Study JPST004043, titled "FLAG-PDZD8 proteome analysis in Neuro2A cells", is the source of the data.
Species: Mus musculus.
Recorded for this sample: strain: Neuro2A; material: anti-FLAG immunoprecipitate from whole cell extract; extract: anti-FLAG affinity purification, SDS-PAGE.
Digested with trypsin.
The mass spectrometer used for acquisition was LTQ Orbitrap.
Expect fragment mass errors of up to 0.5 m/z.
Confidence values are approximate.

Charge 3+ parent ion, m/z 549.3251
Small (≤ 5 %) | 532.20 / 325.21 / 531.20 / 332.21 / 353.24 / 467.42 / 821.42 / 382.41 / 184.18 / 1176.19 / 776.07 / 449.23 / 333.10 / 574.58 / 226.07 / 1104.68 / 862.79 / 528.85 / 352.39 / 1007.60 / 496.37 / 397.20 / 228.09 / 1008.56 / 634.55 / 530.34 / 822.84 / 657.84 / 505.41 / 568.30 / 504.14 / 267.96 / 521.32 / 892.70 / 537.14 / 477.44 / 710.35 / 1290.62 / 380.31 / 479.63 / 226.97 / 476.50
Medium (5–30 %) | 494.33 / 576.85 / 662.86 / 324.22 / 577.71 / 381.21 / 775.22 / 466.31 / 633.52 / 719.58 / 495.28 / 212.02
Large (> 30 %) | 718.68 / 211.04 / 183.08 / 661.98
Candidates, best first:
1. PLLGLPPRVEIEANK (99%)
PTMs: none; Chemical formula: C75H128N20O21; Theoretical neutral mass: 1644.9563 Da; Precursor mass error: -1.7 ppm; Explained intensity: 75%; Bonds covered: 6 of 14; Species: Mus musculus; Precursor neutral mass: 1644.953 Da; Order not fixed by the main ion series: P6-E12, A13-K15
Ion assignments:
y3	332.21
y10^2	576.85
y11^2	633.52
y12^2	661.98
y13^2	718.68
y14^2	775.22
b2	211.04
b3	324.22
b4	381.21
b5	494.33
a2	183.08
a4	353.24
a5	466.31
b4+i	382.41
b5+i	495.28